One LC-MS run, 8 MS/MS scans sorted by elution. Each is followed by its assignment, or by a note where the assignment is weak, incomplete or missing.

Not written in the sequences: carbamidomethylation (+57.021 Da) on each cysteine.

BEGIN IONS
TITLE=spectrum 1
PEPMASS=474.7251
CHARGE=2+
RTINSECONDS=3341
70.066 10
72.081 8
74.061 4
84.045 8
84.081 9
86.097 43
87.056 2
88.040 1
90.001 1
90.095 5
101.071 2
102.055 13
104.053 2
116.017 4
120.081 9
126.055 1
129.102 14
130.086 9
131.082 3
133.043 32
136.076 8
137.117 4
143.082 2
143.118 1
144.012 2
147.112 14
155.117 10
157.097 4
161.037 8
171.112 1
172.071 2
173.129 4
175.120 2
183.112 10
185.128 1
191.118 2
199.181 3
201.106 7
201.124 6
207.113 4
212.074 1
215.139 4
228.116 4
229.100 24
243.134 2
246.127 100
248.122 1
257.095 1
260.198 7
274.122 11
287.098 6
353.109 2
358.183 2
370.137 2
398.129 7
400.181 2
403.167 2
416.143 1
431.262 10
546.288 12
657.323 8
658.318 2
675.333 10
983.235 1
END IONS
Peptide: CLEN[+0.9840]GNLK
Probability: 0.99
Fragment assignments: y1 (147.112) | y2 (260.198) | y4 (431.262) | y5 (546.288) | y6 (675.333) | b2 (274.122) | b3 (403.167) | y1-H2O (129.102) | y1-NH3 (130.086) | y6-H2O (657.323) | a1 (133.043) | a2 (246.127) | GN internal (172.071) | LE-CO internal (215.139) | LE internal (243.134) | N[+0.9840]GN internal (287.098) | N[+0.9840]GNL internal (400.181) | EN[+0.9840]GN internal (416.143) | E-H2O immonium (84.045) | K-NH3 immonium (84.081) | L/I immonium (86.097) | N immonium (87.056) | E immonium (102.055)

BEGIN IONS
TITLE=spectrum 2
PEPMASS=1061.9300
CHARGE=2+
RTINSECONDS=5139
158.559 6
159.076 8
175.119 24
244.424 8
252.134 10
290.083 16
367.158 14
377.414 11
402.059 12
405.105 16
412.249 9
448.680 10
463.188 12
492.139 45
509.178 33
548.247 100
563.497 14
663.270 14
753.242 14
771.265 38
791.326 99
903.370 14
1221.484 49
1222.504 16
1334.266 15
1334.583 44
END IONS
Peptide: EPASCEDLCGGGVGADGGGSDR
Probability: 0.90
Fragment assignments: y1 (175.119) | y6 (548.247) | y7 (663.270) | y9 (791.326) | y14 (1221.484) | y15 (1334.583) | b4-H2O (367.158) | b7-H2O (771.265) | AS internal (159.076) | CED internal (405.105) | SCED internal (492.139)

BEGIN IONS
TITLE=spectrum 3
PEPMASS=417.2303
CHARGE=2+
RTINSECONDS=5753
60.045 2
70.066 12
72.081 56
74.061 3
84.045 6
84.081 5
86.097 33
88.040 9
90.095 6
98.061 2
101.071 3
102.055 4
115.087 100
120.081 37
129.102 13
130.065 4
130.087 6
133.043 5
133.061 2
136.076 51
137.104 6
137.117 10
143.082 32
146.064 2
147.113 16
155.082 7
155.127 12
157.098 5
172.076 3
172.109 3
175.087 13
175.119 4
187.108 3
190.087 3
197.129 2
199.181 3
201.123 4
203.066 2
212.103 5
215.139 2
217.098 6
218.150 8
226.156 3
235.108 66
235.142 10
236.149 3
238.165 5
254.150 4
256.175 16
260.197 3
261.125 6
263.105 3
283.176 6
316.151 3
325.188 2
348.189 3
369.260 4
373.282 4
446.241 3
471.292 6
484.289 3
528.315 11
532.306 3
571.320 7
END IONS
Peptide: [+43.0058]-VYGPGVAK
Probability: 0.98
Fragment assignments: y1 (147.113) | y2 (218.150) | y5 (471.292) | y5^2+ (236.149) | y6 (528.315) | b1 (143.082) | y1-H2O (129.102) | y1-NH3 (130.087) | y2-NH3 (201.123) | a1 (115.087) | GP internal (155.082) | GV internal (157.098) | GPG internal (212.103) | PGV internal (254.150) | PGVA internal (325.188) | P immonium (70.066) | V immonium (72.081) | K-NH3 immonium (84.081) | Y immonium (136.076)

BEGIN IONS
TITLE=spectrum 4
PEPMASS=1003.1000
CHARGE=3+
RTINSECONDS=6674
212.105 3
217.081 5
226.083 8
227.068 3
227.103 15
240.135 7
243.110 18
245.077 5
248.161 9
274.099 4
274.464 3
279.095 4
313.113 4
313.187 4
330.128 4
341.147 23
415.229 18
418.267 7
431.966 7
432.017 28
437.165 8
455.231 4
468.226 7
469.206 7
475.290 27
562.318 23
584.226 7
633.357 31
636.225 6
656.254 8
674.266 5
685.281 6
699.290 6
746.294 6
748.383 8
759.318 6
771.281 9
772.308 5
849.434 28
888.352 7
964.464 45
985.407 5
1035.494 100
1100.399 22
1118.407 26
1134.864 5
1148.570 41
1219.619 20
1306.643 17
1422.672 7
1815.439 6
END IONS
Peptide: EDEKGDDVDDPENQNSALADTDASGGLTK isolated at M+1
Probability: 0.30
Could also be: EDEKGDDVDDPEN[+0.9840]QNSALADTDASGGLTK - 0.25; EDEKGDDVDDPENQN[+0.9840]SALADTDASGGLTK - 0.20; EDEKGDDVDDPENQ[+0.9840]NSALADTDASGGLTK - 0.15
Fragment assignments, taking the likeliest candidate: y2 (248.161) | y4 (418.267) | y5 (475.290) | y6 (562.318) | y7 (633.357) | y8 (748.383) | y9 (849.434) | y10 (964.464) | y11 (1035.494) | y12 (1148.570) | y13 (1219.619) | y14 (1306.643) | b2 (245.077) | b6 (674.266) | b8 (888.352) | b10 (1118.407) | b2-H2O (227.068) | b6-H2O (656.254) | b7-H2O (771.281) | b10-H2O (1100.399) | a2 (217.081) | PE internal (227.103) | NQ internal (243.110) | DDV internal (330.128) | PEN internal (341.147) | PENQ internal (469.206)

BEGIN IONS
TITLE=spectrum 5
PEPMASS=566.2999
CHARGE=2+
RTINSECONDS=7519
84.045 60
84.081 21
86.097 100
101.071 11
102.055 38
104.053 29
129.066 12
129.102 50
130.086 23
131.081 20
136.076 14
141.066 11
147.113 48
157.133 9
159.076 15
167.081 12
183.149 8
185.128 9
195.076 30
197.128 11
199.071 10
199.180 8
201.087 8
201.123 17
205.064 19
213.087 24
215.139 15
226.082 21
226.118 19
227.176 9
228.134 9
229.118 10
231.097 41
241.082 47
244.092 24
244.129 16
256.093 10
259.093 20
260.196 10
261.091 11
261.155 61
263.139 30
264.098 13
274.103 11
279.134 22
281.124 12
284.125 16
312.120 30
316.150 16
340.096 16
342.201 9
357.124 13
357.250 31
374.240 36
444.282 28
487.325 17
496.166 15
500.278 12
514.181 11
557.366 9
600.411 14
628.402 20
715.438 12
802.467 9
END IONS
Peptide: EEASDLLLNK
Probability: 0.70
Could also be: EEASN[+0.9840]ILLNK - 0.20
The fragments do not clearly separate these candidates.
Fragment assignments, taking the likeliest candidate: y1 (147.113) | y2 (261.155) | y3 (374.240) | y4 (487.325) | y5 (600.411) | y6 (715.438) | y7 (802.467) | b2 (259.093) | y1-H2O (129.102) | y1-NH3 (130.086) | y2-NH3 (244.129) | b2-H2O (241.082) | b3-H2O (312.120) | b5-H2O (514.181) | a1 (102.055) | a2 (231.097) | ASD-H2O internal (256.093) | ASD internal (274.103) | SDL internal (316.150) | DLL internal (342.201) | E-H2O immonium (84.045) | K-NH3 immonium (84.081) | L/I immonium (86.097)

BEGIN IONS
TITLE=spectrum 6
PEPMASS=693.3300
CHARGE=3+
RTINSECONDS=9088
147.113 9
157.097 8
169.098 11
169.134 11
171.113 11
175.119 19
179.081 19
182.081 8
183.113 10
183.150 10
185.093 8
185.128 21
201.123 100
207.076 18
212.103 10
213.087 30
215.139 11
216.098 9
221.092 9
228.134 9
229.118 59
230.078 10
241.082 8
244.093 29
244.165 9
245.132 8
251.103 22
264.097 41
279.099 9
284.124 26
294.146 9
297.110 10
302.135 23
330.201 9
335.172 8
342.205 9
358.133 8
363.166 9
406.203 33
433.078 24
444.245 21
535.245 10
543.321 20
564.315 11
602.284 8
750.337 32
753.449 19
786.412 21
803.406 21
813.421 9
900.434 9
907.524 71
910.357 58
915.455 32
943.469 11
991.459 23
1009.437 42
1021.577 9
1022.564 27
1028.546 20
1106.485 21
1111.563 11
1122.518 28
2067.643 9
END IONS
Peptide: DILSN[+0.9840]GQQVLVCSQEGSSR
Probability: 0.70
Could also be: DILSNGQQ[+0.9840]VLVCSQEGSSR - 0.10; DILSNGQ[+0.9840]QVLVCSQEGSSR - 0.10
The site of the modification is ambiguous.
Fragment assignments, taking the likeliest candidate: y1 (175.119) | y4 (406.203) | y5 (535.245) | y7 (750.337) | y8 (910.357) | y9 (1009.437) | y10 (1122.518) | b2 (229.118) | b3 (342.205) | y11-H2O^2+ (602.284) | a2 (201.123)

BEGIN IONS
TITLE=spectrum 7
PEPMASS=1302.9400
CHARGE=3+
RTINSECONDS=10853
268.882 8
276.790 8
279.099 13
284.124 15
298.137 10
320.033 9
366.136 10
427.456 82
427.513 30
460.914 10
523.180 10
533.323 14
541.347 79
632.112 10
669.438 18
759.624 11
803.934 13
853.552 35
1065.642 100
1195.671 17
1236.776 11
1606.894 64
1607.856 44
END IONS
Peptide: YDEEGGGEEDQDYDLSQLQQPDTVEPDAIKPVGIR isolated at M+1
Probability: 0.55
Fragment assignments: y5 (541.347) | y6 (669.438) | y8 (853.552) | y10 (1065.642) | y10^2+ (533.323) | y15 (1606.894) | y15^2+ (803.934) | b2 (279.099) | PDA internal (284.124)

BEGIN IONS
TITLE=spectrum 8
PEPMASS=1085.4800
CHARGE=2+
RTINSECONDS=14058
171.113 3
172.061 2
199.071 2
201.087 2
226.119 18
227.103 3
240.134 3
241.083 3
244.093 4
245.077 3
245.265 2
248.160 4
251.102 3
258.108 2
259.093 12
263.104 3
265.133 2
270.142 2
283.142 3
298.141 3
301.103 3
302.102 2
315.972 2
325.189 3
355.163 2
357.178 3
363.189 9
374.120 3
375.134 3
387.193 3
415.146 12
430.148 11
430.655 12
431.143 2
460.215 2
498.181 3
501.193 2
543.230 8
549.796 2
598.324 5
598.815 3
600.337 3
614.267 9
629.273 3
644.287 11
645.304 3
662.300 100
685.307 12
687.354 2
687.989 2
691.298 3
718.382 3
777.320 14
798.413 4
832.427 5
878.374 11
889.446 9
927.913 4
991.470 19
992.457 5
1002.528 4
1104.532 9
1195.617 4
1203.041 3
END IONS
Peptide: GLFDEEMNEILTDPSDDTK isolated at M+1
Probability: 0.85
Fragment assignments: y2 (248.160) | y3 (363.189) | y6 (662.300) | y7 (777.320) | y8 (878.374) | y9 (991.470) | y10 (1104.532) | b2 (171.113) | b6 (691.298) | y6-H2O (644.287) | EE-H2O internal (241.083) | NE internal (244.093) | DE internal (245.077) | EE internal (259.093) | FD internal (263.104) | NEI internal (357.178) | DEE internal (374.120) | EMN internal (375.134) | DPSD internal (415.146)

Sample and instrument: The sample material stems from Homo sapiens. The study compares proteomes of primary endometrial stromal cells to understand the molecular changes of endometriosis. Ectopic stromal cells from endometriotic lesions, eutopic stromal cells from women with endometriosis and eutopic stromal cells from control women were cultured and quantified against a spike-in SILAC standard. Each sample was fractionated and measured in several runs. Experimental condition: material: eutopic endometrial stromal cells; method: SILAC spike-in standard, Q Exactive LC-MS/MS. The proteins underwent trypsin digestion. Fragmentation type: HCD.